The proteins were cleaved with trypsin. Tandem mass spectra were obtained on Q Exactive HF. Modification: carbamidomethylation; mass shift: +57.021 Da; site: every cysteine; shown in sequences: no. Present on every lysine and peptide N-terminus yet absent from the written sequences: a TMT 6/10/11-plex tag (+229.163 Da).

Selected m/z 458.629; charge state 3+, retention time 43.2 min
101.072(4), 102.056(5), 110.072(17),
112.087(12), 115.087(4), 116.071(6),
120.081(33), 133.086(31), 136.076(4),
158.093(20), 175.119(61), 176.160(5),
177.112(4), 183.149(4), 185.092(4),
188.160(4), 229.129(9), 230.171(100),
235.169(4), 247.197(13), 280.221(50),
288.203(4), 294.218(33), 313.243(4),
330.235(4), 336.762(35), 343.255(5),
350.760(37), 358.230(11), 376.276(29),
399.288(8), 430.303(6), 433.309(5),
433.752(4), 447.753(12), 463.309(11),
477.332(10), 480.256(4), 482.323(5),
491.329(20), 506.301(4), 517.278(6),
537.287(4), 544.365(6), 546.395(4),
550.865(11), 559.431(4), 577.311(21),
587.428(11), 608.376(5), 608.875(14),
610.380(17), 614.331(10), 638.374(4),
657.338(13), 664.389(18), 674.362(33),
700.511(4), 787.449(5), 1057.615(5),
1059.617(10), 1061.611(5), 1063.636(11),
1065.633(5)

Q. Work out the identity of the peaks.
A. 175.119 = y1+, 480.256 = y4+, 577.311 = y5+, 674.362 = y6+, 787.449 = y7+, 587.428 = b1+, 294.218 = b1++, 700.511 = b2+, 350.760 = b2++, 399.288 = b3++, 491.329 = b5++, 158.093 = y1-NH3+, 229.129 = y2-NH3+, 657.338 = y6-NH3+, 482.323 = b5-H2O++, 559.431 = a1+, 112.087 = R-NH3 immonium, 120.081 = F immonium, 230.171 = cleaved tag

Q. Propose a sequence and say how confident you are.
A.
1) KLPPSFAR	99%

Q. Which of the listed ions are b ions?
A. b1, b2, b3 and b5.

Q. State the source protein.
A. Titin (Ttn, A2ASS6), residues 8001 to 8008.

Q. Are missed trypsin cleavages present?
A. 1 missed, following K1.